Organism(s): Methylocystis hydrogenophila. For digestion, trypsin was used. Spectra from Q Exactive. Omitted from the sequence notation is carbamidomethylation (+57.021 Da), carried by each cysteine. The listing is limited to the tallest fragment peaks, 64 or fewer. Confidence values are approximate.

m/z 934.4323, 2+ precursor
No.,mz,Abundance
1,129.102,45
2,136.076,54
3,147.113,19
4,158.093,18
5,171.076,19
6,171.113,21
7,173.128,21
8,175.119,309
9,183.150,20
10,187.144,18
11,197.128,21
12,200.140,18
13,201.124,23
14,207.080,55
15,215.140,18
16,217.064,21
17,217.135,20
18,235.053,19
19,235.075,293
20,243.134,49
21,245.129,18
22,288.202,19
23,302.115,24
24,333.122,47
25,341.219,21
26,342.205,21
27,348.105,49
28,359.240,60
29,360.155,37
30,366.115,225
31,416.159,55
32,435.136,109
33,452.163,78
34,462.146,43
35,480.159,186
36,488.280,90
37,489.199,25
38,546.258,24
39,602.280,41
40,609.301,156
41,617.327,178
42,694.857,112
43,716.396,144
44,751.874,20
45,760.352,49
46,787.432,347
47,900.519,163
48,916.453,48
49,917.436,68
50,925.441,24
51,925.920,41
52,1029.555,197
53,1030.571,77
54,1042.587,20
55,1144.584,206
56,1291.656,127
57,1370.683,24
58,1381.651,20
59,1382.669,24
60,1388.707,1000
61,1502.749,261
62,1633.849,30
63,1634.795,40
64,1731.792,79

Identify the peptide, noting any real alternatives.
1. M[Oxidation]SMNPFDEIAVEEALR: very high

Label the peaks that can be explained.
y1-NH3+	158.093
b2-CH4SO+	171.076
AV internal	171.113
y1+	175.119
a2+	207.080
EI-CO internal	215.140
b2-H2O+	217.064
PF-CO internal	217.135
b2+	235.075
EI internal	243.134
PF internal	245.129
y2+	288.202
b3-CH4SO+	302.115
SMN internal	333.122
b3-H2O+	348.105
y3+	359.240
PFD internal	360.155
b3+	366.115
b4-CH4SO+	416.159
a4+	452.163
b4-H2O+	462.146
b4+	480.159
y4+	488.280
PFDE internal	489.199
PFDEI internal	602.280
y5+	617.327
y12++	694.857
y6+	716.396
y13++	751.874
y7+	787.432
y8+	900.519
p-NH3++	925.920
y9+	1029.555
y10+	1144.584
y11+	1291.656
y12-H2O+	1370.683
y12+	1388.707
y13+	1502.749

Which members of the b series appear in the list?
b2, b3 and b4.

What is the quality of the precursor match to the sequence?
By calculation the m/z is 934.4319, which means an error of +0.5 ppm.

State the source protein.
Electron transfer flavoprotein subunit beta (etfB, A0A9W6LQD3, Methylocystis echinoides), residues 33 to 48; number of other genes with the same peptide: 2.